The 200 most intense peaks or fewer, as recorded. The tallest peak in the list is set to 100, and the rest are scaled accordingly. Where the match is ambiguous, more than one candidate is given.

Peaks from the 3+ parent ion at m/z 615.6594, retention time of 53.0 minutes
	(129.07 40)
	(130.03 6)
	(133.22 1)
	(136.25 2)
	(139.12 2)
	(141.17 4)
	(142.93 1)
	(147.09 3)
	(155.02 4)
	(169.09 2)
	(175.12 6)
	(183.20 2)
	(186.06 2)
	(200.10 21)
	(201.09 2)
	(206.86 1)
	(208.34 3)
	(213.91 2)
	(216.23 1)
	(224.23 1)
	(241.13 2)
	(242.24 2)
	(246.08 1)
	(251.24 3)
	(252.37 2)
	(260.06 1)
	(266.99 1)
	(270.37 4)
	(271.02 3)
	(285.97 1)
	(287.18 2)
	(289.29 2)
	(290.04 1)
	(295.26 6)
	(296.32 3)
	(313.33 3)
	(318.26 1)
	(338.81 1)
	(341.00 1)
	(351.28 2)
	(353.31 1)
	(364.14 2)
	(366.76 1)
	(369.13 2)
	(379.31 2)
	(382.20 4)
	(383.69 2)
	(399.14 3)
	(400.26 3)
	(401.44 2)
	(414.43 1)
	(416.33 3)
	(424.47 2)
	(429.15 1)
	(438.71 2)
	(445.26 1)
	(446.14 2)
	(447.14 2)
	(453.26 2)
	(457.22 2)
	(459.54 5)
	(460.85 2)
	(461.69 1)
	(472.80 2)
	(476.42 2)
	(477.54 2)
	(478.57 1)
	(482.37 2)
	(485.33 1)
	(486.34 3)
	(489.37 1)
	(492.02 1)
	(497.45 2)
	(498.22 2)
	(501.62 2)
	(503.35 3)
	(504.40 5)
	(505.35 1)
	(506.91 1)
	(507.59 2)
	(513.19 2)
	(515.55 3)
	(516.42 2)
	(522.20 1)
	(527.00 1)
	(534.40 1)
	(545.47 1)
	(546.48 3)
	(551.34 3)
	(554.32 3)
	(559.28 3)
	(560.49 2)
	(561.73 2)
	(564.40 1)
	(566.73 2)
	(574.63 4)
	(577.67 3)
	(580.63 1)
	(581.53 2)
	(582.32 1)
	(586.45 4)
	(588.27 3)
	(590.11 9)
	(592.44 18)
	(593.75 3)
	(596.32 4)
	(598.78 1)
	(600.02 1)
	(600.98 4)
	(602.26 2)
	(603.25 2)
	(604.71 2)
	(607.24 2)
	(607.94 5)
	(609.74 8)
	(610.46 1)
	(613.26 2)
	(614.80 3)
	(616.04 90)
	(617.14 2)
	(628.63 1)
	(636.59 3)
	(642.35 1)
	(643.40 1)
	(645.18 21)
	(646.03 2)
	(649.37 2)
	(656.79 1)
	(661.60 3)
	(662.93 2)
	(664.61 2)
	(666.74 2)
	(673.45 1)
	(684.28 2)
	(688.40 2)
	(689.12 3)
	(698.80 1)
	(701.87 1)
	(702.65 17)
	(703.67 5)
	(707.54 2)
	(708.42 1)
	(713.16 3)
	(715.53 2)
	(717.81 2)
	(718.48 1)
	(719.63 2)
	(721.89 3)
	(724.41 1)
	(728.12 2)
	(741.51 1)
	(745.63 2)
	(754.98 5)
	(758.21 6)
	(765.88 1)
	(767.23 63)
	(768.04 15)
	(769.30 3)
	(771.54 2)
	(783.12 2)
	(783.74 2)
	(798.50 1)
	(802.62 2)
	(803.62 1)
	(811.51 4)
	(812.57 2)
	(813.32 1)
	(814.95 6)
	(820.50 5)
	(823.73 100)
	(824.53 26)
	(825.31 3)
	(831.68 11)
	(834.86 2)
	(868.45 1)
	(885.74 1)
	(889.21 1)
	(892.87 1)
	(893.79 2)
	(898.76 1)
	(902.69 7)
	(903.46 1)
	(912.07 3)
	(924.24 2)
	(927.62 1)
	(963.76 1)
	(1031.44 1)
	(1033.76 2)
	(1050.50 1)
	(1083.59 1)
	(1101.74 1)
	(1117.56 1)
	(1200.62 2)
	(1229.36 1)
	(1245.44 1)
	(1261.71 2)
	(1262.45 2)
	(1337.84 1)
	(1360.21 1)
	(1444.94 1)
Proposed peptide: AKIEDAVREC(+57.02)VASQLR
Estimated probability: 99%
Modified residues: carbamidomethylation on C10 | Formula: C76H133N25O26S | Calculated mass: 1843.9574 Da | Mass error: -0.6 ppm | Share of listed intensity explained: 30% | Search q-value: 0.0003 | Order not shown by the fragments: A6-A12, Q14-L15
Peak labels:
823.73 → y14²⁺
767.23 → y13²⁺
200.10 → b2
645.18 → y11²⁺
592.44 → y15³⁺
702.65 → y12²⁺
175.12 → y1
313.33 → b3
416.33 → y3
503.35 → y4

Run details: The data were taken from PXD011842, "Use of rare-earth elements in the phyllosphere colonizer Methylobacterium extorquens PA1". The origin of the sample is Methylorubrum extorquens PA1. Proteins were digested with trypsin. Fragmentation was carried out by HCD, with Orbitrap Fusion as the instrument. Fragment tolerance: 0.5 m/z.